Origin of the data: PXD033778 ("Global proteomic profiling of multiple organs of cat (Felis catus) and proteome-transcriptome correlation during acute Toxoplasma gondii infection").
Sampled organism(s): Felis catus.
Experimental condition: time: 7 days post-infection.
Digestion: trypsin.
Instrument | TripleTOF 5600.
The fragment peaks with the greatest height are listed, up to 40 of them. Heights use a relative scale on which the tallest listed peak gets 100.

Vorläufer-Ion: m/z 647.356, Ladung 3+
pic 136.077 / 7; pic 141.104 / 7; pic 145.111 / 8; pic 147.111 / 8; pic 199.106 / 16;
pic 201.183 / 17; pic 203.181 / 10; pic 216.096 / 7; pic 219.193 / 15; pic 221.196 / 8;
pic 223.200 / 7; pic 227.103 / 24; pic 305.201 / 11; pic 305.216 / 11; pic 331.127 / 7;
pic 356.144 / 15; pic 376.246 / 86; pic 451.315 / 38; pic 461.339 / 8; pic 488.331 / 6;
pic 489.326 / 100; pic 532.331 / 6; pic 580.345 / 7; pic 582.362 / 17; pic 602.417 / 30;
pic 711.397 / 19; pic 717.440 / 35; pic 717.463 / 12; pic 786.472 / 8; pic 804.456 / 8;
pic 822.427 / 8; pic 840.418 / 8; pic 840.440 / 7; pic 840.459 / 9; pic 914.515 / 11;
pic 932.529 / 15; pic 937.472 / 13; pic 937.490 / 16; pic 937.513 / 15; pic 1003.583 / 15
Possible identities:
* (itraq8)-AIIDSQAPEEMK(itraq8), 0.99
Modifications: an iTRAQ 8-plex tag on the N-terminus and an iTRAQ 8-plex tag on K12
Calculated monoisotopic mass: 1939.0546 Da
Backbone bonds with an ion: 10 of 11
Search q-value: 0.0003
Protein: IQ motif containing GTPase activating protein 2 (IQGAP2, A0ABI7Z515)
Protein positions: 1391-1402
Organism: Felis catus
Neutral mass: 1939.046 Da
Residues whose order the peaks leave open: S5-Q6
Ions assigned:
ion	m/z
b2	489.33
b1	376.25
y1	451.32
b4	717.44
b3	602.42
int(PE)	227.10
y3	711.40
y2	582.36
int(PE-CO)	199.11
y5	937.49
int(PEE)	356.14
b6	932.53
b6-H2O	914.52
y4-H2O	822.43
a2	461.34
y4	840.44
int(SQ)	216.10